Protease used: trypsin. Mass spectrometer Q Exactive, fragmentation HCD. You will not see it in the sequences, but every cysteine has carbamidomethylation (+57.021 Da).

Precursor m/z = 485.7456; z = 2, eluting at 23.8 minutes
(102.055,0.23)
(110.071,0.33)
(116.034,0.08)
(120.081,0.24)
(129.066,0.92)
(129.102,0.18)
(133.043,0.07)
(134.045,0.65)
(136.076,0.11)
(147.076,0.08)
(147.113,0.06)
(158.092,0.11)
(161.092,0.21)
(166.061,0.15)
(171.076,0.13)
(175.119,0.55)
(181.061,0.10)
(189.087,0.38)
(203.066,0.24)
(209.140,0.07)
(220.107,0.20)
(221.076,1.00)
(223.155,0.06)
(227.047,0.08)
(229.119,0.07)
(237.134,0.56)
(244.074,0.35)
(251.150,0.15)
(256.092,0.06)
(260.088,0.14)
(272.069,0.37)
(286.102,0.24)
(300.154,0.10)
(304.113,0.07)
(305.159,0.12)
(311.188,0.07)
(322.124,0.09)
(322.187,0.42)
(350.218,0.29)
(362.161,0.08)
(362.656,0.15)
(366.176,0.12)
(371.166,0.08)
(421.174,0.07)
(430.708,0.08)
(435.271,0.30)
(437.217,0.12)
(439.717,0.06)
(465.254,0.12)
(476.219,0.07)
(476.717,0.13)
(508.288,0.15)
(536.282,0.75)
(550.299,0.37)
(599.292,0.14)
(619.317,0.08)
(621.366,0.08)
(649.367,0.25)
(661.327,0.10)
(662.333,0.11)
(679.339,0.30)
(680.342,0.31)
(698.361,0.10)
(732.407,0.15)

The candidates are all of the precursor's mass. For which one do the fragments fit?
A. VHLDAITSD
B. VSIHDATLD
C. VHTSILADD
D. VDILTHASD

Pick A, VHLDAITSD.

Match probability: 0.99
Fragment annotation: imm H = 110.071 | y1-H2O = 116.034 | y1 = 134.045 | y2-H2O = 203.066 | a2 = 209.140 | y2 = 221.076 | b2 = 237.134 | internal LDA = 300.154 | y3-H2O = 304.113 | y3 = 322.124 | b3 = 350.218 | internal HLD = 366.176 | internal HLDA = 437.217 | a5 = 508.288 | b5 = 536.282 | b6 = 649.367 | b7-H2O = 732.407